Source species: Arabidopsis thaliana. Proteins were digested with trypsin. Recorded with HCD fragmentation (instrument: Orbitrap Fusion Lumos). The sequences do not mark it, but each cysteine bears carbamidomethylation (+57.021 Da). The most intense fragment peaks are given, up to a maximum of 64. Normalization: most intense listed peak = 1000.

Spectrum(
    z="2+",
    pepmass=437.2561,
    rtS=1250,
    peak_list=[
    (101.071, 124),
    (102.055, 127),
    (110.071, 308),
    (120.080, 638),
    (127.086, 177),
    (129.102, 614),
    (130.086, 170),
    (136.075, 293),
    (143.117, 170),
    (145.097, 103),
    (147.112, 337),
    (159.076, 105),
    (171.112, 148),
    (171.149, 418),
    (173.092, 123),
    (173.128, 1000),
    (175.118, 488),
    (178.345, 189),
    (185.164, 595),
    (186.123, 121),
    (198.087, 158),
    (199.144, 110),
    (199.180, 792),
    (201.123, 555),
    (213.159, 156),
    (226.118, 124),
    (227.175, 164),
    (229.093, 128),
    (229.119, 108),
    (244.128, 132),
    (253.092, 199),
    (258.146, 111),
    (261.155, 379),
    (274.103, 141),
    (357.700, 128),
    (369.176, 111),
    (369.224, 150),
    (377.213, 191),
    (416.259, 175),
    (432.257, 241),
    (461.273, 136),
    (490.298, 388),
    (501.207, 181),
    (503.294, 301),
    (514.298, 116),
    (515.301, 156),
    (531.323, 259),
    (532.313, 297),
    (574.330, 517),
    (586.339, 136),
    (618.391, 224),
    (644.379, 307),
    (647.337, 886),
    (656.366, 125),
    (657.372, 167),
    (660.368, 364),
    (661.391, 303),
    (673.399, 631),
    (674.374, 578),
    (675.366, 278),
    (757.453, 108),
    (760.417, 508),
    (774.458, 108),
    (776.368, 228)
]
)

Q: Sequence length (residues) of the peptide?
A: 8 residues in total.

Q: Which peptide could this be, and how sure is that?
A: ILDASLNK [confident]

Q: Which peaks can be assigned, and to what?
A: 129.10 y1-H2O, 130.09 y1-NH3, 147.11 y1, 199.18 a2, 227.18 b2, 244.13 y2-NH3, 258.15 y5-NH3++, 261.16 y2, 274.10 DAS internal, 461.27 y4, 514.30 y5-H2O, 647.34 y6, 760.42 y7

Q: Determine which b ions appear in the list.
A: b2.

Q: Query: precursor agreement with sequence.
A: The theoretical m/z is 437.2556, which gives an error of +1.0 ppm.

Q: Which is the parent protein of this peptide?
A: Annexin D4 (ANN4, Q9ZVJ6), residues 249 to 256; it is shared, with other genes numbering 2.

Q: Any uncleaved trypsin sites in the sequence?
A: Zero missed sites.